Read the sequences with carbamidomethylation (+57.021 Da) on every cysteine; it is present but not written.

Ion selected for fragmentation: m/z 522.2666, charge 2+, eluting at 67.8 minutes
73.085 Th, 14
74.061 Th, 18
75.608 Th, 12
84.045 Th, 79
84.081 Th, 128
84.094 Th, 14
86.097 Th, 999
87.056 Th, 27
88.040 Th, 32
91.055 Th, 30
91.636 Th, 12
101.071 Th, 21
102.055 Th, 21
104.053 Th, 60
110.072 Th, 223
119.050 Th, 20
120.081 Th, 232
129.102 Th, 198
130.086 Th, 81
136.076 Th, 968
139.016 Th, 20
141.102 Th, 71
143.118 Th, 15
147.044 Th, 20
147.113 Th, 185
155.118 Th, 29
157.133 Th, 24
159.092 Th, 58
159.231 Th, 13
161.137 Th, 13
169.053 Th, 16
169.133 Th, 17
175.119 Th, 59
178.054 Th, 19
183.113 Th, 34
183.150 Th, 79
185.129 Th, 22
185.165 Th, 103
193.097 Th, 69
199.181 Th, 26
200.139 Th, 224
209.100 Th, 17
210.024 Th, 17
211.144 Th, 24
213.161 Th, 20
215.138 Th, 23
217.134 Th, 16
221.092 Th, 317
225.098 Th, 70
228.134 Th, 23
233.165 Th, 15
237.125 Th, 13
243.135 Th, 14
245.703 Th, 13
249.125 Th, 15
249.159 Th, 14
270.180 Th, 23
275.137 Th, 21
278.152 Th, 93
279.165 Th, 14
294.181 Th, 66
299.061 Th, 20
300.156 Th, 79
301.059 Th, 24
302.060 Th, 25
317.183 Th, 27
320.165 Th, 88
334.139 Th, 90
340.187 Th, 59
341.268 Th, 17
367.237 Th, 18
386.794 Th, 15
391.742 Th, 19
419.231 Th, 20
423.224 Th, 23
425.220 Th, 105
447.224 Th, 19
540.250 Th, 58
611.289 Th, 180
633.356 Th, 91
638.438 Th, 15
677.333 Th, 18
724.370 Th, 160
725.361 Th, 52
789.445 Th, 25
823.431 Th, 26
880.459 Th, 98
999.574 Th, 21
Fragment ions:
  147.113 y1 +K
  278.152 y2 +M
  425.220 y3 +F
  540.250 y4 +D
  611.289 y5 +A
  724.370 y6 +I
  823.431 y7 +V
  880.459 y8 +G
  221.092 b2 +YG
  320.165 b3 +V
  129.102 y1-18
  130.086 y1-17
  193.097 a2
  157.133 int. IA-28
  185.129 int. IA
  185.165 int. VI-28
  213.161 int. VI
  270.180 int. GVI
  300.156 int. IAD
  334.139 int. ADF
  447.224 int. IADF
  84.081 K-17 immonium
  86.097 L/I immonium
  88.040 D immonium
  104.053 M immonium
  120.081 F immonium
  136.076 Y immonium
Sequences that fit: {"YGVIADFMK": "firm"}
PTMs: none
Elemental formula: C49H74N10O13S
Precursor mass error: +2.8 ppm
Residues whose order the peaks leave open: none

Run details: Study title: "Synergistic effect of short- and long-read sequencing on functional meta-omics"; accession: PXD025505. Sample conditions: organism: human gut metagenome; material: feces; clinical group: healthy; extract: protein fraction from sequential DNA/RNA/protein extraction, in-gel tryptic digest. The proteins underwent trypsin digestion. MS used: Q Exactive HF.